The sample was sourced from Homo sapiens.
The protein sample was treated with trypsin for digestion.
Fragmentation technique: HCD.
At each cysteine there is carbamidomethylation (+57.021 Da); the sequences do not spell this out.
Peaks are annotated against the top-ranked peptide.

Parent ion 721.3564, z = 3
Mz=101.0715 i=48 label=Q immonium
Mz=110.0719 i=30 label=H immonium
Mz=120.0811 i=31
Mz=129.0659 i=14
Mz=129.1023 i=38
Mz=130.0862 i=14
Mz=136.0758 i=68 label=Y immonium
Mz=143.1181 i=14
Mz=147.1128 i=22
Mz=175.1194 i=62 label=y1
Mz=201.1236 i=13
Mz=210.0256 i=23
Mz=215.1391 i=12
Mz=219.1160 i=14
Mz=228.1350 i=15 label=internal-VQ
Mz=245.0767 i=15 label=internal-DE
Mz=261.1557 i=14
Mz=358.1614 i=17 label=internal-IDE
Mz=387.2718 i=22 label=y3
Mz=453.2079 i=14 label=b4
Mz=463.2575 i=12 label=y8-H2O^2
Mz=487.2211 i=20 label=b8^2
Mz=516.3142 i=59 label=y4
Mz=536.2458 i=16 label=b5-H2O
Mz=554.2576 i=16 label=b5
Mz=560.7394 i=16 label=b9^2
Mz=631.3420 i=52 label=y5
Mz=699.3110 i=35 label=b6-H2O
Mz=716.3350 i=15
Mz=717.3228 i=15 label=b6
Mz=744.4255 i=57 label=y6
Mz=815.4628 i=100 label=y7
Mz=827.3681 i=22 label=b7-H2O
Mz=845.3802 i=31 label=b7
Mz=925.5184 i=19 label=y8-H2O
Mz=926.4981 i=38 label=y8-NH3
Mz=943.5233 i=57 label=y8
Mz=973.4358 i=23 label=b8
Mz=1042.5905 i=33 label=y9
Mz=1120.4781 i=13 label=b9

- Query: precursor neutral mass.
  Mass (neutral) 2161.047 Da, computed as (m/z − 1.00728) × 3.

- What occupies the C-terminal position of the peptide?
  R = arginine.

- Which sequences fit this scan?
  ESVHTYQQM[Oxidation]VQAIDELVR (99%)

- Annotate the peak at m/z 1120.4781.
  m/z 1120.4781 is b9: the first 9 residues (ESVHTYQQM), charge 1+.

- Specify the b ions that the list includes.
  b4, b5, b6, b7, b8 and b9.

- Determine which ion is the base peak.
  Assignment for m/z 815.4628: y7, i.e. the last 7 residues (AIDELVR), charge 1+.

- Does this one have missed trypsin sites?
  The peptide contains none.